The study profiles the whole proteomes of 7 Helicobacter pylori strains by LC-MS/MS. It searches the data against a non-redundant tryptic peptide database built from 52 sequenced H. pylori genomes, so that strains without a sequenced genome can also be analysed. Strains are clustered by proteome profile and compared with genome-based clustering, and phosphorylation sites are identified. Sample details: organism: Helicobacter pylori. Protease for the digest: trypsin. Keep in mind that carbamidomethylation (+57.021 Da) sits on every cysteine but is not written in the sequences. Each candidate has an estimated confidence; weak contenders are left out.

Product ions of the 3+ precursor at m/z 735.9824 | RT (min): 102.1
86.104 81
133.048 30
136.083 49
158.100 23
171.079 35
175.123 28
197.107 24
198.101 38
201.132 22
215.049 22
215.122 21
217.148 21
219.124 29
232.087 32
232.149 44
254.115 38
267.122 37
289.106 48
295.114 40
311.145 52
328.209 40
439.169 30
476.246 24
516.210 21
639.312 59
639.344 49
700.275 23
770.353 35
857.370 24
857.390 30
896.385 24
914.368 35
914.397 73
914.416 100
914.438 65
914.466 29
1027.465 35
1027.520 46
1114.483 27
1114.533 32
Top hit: ACGLNNSSGCASLGSMYMLGR
Match confidence: 99%
Mods: only the fixed ones
Monoisotopic mass: 2204.9435 Da
Intensity explained: 41%
Protein match: Beta-lactamase (hcpE, A5JG98)
Taxon: Helicobacter pylori
Neutral mass: 2204.925 Da
Stretches of unproven order: A1-G3, L4-N5, N6-A11, M18-L19
Assigned peaks: 175.123 = y1 | 232.149 = y2 | 476.246 = y4 | 639.344 = y5 | 770.353 = y6 | 857.390 = y7 | 914.416 = y8 | 1027.520 = y9 | 1114.533 = y10 | 289.106 = b3 | 516.210 = b5 | 215.122 = y2-17 | 328.209 = y3-17 | 896.385 = y8-18 | 700.275 = b7-17 | 232.087 = internal SSG | 439.169 = internal GSMY